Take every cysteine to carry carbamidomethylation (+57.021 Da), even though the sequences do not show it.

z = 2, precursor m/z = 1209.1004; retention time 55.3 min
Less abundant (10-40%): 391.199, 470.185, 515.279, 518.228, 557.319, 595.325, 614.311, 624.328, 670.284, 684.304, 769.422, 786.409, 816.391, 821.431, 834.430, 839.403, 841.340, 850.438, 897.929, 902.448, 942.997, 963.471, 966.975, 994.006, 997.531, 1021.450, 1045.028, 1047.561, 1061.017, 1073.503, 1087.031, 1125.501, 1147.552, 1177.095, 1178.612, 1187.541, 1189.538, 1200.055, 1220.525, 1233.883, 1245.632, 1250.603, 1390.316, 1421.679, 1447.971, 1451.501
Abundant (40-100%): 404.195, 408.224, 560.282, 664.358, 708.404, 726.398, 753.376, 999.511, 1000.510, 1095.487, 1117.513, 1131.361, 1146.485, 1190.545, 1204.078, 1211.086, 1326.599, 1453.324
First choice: ELSPSLVTMDVVM[Oxidation]PGDNGIEAVK, tentative, 50% / ELSPSLVTM[Oxidation]DVVMPGDNGIEAVK, doubtful, 5% / M[Oxidation]HRGPNPISTPHIFAIMGPDRG, doubtful, 5% / something else, tentative, 40%
Marked peaks (top candidate): 902.45 is y9 | 999.51 is y10 | 1245.63 is y12 | 726.40 is b7 | 1073.50 is b10 | 614.31 is y12-H2O^2 | 708.40 is b7-H2O | 1177.10 is parent-CH4SO^2 | 1000.51 is y10 isotope

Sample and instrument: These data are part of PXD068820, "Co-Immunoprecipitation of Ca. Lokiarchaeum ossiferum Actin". Taxonomy: Candidatus Lokiarchaeum ossiferum. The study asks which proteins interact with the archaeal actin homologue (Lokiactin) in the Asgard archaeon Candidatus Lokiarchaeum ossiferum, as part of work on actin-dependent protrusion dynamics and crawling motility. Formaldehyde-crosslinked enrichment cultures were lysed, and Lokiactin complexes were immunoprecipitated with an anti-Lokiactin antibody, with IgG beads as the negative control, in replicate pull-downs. enzyme=trypsin. Instrument used: timsTOF HT.